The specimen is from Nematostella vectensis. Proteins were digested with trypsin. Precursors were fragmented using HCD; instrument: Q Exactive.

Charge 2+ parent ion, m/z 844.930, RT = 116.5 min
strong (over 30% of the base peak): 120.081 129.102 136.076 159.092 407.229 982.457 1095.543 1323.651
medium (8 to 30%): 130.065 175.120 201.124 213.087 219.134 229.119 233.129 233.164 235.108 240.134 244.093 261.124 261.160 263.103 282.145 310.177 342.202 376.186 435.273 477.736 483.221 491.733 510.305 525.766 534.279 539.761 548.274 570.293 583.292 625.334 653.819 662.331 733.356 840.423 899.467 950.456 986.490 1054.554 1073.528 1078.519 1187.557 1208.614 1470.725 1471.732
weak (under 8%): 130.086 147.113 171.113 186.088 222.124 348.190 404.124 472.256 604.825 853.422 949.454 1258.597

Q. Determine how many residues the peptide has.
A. A total of 15 residues.

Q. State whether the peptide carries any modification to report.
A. No, nothing to report.

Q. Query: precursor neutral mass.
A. It comes to 1687.845 Da, via (m/z − 1.00728) × 2.

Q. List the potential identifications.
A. KPNAVDNNELLDFLS
P(correct): 0.99

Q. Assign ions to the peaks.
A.
120.081: imm(F)
201.124: y2-H2O
219.134: y2
342.202: int LLD
348.190: y3-H2O
376.186: int LDF
483.221: b9-NH3²⁺
491.733: b9²⁺
510.305: b5
539.761: b10-NH3²⁺
548.274: b10²⁺
604.825: b11²⁺
625.334: b6
653.819: b12-NH3²⁺
662.331: b12²⁺
853.422: b8
982.457: b9
1078.519: b10-NH3
1095.543: b10
1208.614: b11
1323.651: b12
1470.725: b13
1471.732: b13 13C

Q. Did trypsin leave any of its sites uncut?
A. None were missed.

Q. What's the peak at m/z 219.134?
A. The peak at m/z 219.134 is the ion y2, which here means the last 2 residues (LS), charge 1+.